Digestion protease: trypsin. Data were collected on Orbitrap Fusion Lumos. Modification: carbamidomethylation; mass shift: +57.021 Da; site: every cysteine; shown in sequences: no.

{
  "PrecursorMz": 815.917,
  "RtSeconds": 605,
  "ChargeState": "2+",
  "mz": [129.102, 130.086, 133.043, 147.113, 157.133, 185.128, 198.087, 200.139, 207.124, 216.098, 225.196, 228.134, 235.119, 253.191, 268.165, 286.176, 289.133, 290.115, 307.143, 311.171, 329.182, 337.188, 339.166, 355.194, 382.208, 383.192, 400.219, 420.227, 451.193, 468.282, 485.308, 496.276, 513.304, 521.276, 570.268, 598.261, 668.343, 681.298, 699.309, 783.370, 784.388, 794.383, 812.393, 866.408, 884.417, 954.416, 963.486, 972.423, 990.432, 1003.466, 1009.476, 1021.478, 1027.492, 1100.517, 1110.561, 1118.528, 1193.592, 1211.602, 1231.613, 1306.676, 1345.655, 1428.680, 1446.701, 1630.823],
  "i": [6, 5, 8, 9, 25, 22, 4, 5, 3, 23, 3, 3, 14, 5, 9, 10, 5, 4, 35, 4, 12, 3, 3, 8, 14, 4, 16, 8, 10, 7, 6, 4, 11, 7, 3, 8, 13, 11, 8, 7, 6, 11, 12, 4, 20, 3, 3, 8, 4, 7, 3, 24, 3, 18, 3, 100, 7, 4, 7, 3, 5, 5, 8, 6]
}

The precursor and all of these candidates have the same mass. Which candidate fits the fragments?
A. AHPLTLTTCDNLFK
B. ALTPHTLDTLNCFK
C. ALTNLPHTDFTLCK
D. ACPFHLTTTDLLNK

Option: C; peptide: ALTNLPHTDFTLCK.

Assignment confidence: 99%
Peak annotations:
1118.528 y9
307.143 y2
157.133 a2
1021.478 y8
216.098 int(TN)
185.128 b2
884.417 y7
1100.517 y9-H2O
400.219 b4
235.119 int(PH)
382.208 b4-H2O
668.343 y5
329.182 int(LTN)
513.304 b5
451.193 int(PHTD)
286.176 b3
268.165 b3-H2O
147.113 y1
699.309 int(PHTDFT)
420.227 y3
133.043 Imm-C(cam)
1446.701 y12
598.261 int(PHTDF)
1003.466 y8-H2O
521.276 y4
783.370 y6
1231.613 y10
1193.592 b11-H2O
1630.823 prec
485.308 a5
129.102 y1-H2O
289.133 y2-H2O
1345.655 y11
130.086 y1-NH3
1428.680 y12-H2O
200.139 int(NL-CO)
383.192 b4-NH3
1211.602 b11
496.276 b5-NH3
866.408 y7-H2O
198.087 int(TN-H2O)
290.115 y2-NH3
311.171 int(LTN-H2O)
228.134 int(NL)
207.124 int(PH-CO)
1306.676 b12-H2O
1110.561 b10
963.486 b9